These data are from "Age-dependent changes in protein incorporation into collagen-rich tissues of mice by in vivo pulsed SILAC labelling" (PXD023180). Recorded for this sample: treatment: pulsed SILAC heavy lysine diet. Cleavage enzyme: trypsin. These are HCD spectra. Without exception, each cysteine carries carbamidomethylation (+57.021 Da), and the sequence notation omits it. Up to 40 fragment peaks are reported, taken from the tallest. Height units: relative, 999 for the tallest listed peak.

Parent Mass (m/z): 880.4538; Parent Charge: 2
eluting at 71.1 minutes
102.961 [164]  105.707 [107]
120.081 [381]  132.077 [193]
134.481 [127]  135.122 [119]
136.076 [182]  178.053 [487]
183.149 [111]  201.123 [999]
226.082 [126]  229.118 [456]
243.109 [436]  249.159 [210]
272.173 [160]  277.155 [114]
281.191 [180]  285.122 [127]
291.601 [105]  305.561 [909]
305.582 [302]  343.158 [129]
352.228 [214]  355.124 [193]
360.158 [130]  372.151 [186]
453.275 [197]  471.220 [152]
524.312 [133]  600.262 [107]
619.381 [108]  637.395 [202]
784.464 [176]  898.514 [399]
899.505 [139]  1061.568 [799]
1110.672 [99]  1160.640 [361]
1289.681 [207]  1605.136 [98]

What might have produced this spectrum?
DINQEVYNFLATAGAK[Label:13C(6)]
Match confidence: 99%

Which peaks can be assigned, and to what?
a2	201.123
y10	1061.568
b2	229.118
internal-NQ	243.109
y9	898.514
imm. F	120.081
y11	1160.640
y4	352.228
y12	1289.681
y7	637.395
y5	453.275
internal-NQE	372.151
imm. Y	136.076
y3	281.191
y8	784.464
b4	471.220
y9+i	899.505
y6	524.312
b3	343.158
y1-H2O	135.122
y7-H2O	619.381
b5	600.262

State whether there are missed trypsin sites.
The peptide contains none.

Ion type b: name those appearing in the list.
b2, b3, b4 and b5.

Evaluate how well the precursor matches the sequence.
The mass error is +2.6 ppm, as the calculated m/z is 880.4515.